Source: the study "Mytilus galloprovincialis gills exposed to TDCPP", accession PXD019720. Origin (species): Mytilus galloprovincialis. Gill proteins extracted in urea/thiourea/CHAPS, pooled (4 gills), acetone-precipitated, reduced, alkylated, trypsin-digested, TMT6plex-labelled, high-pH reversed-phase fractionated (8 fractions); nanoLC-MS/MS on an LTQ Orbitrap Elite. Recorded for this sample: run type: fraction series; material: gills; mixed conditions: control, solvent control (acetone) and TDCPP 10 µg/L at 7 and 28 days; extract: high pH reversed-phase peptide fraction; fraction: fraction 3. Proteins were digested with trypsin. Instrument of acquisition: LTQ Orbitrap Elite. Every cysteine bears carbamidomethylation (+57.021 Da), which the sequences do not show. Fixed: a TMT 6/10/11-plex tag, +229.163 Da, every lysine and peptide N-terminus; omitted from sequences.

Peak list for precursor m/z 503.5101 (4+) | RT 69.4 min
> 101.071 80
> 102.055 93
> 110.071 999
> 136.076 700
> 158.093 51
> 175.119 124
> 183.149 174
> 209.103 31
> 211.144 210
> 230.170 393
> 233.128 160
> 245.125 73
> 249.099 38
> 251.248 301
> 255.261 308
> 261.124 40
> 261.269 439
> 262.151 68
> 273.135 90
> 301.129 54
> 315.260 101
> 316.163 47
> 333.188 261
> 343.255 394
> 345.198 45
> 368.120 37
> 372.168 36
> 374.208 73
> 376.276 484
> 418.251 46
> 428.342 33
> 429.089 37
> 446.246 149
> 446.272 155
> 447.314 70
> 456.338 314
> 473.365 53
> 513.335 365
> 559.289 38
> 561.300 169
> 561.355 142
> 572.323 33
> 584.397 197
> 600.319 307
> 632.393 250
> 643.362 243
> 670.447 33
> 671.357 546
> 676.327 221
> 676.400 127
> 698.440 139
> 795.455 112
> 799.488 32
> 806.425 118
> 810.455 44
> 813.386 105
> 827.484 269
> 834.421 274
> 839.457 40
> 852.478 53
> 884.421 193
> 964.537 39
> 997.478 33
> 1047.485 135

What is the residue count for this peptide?
Residues: 15.

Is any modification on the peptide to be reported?
Negative.

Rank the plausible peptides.
LIQNEHYAHDDIASR (almost certain)

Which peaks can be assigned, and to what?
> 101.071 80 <imm(Q)>
> 102.055 93 <imm(E)>
> 110.071 999 <imm(H)>
> 136.076 700 <imm(Y)>
> 158.093 51 <y1-NH3+>
> 175.119 124 <y1+>
> 183.149 174 <?>
> 209.103 31 <internal AH>
> 211.144 210 <?>
> 230.170 393 <tag ion>
> 233.128 160 <?>
> 245.125 73 <y2-NH3+>
> 249.099 38 <?>
> 251.248 301 <?>
> 255.261 308 <?>
> 261.124 40 <?>
> 261.269 439 <?>
> 262.151 68 <y2+>
> 273.135 90 <internal HY-CO>
> 301.129 54 <internal HY>
> 315.260 101 <a1+>
> 316.163 47 <y3-NH3+>
> 333.188 261 <y3+>
> 343.255 394 <b1+>
> 345.198 45 <?>
> 368.120 37 <internal HDD>
> 372.168 36 <internal HYA>
> 374.208 73 <?>
> 376.276 484 <?>
> 418.251 46 <?>
> 428.342 33 <a2+>
> 429.089 37 <?>
> 446.246 149 <?>
> 446.272 155 <y4+>
> 447.314 70 <?>
> 456.338 314 <b2+>
> 473.365 53 <?>
> 513.335 365 <?>
> 559.289 38 <?>
> 561.300 169 <y5+>
> 561.355 142 <?>
> 572.323 33 <?>
> 584.397 197 <b3+>
> 600.319 307 <?>
> 632.393 250 <?>
> 643.362 243 <?>
> 670.447 33 <a4+>
> 671.357 546 <?>
> 676.327 221 <y6+>
> 676.400 127 <?>
> 698.440 139 <b4+>
> 795.455 112 <?>
> 799.488 32 <a5+>
> 806.425 118 <?>
> 810.455 44 <b5-NH3+>
> 813.386 105 <y7+>
> 827.484 269 <b5+>
> 834.421 274 <?>
> 839.457 40 <?>
> 852.478 53 <?>
> 884.421 193 <y8+>
> 964.537 39 <b6+>
> 997.478 33 <?>
> 1047.485 135 <y9+>

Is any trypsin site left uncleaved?
No site was missed.